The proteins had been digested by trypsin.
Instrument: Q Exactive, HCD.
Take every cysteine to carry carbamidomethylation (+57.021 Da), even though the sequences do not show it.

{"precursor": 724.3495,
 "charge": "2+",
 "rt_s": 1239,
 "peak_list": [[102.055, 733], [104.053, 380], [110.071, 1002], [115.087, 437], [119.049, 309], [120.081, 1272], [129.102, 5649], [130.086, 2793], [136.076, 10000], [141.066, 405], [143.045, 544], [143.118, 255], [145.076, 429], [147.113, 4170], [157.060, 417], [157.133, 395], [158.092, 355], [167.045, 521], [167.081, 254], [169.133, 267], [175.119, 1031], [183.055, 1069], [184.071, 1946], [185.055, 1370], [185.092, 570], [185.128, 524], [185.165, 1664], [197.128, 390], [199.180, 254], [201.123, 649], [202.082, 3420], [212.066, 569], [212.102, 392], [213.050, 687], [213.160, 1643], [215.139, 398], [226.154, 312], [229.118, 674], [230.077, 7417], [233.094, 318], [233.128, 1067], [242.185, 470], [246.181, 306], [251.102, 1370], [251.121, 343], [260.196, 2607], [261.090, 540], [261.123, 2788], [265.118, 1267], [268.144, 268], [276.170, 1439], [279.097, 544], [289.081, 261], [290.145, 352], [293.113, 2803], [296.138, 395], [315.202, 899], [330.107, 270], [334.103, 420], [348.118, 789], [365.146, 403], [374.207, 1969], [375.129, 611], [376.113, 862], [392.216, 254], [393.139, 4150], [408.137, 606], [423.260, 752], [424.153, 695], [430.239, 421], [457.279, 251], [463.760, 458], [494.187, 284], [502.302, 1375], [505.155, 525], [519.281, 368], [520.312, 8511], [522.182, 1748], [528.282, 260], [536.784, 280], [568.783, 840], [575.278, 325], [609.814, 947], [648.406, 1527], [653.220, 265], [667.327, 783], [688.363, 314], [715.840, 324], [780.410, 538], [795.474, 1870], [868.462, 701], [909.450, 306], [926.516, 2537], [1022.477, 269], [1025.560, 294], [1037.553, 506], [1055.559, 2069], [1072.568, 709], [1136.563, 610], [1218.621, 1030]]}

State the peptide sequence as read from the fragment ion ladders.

Taking the precursor at m/z 724.3495 with its charge of 2+, we get a neutral mass of 1446.684 Da.

Stepping through the y ions from the C-terminus, beginning from water plus a proton (19.018):
y1 147.113: +128.095 = K
y2 260.196: +113.083 = L/I
y3 423.260: +163.064 = Y
y4 520.312: +97.052 = P
y5 648.406: +128.094 = K
y6 795.474: +147.068 = F
y7 926.516: +131.042 = M
y8 1055.559: +129.043 = E
y9 1218.621: +163.062 = Y
What remains between the final y ion and the whole peptide (MH+)? 229.07 = maybe D + N; order not shown

b ions: N-terminus first, starting mass one proton (1.007):
b2 230.077: +229.070 = maybe D + N; order not shown
b3 393.139: +163.062 = Y
b4 522.182: +129.043 = E
b5 653.220: +131.038 = M

These steps get as far as <229.070>YEMFKPYLK, leaving the gaps open. I and L are not distinguished.

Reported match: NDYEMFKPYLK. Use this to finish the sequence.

229.070 = ND (calculated 229.070)
Total: 1446.685 Da calculated, 1446.684 Da from the precursor.

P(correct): 99%
Peak identities: 102.055 Imm-E; 104.053 Imm-M; 120.081 Imm-F; 129.102 y1-H2O; 130.086 y1-NH3; 136.076 Imm-Y; 147.113 y1; 202.082 a2; 212.066 b2-H2O; 213.050 b2-NH3; 226.154 internal KP; 230.077 b2; 233.094 internal EM-CO; 233.128 internal PY-CO; 242.185 y2-H2O; 251.102 internal DY-CO; 260.196 y2; 261.090 internal EM; 261.123 internal PY; 265.118 internal YE-CO; 276.170 internal FK; 279.097 internal DY; 293.113 internal YE; 365.146 a3; 374.207 internal PYL; 375.129 b3-H2O; 376.113 b3-NH3; 393.139 b3; 408.137 internal DYE; 423.260 y3; 424.153 internal YEM; 463.760 y7²⁺; 494.187 a4; 502.302 y4-H2O; 505.155 b4-NH3; 519.281 y8-H2O²⁺; 520.312 y4; 522.182 b4; 528.282 y8²⁺; 609.814 y9²⁺; 648.406 y5; 653.220 b5; 667.327 y10²⁺; 715.840 p-NH3²⁺; 795.474 y6; 926.516 y7; 1037.553 y8-H2O; 1055.559 y8; 1218.621 y9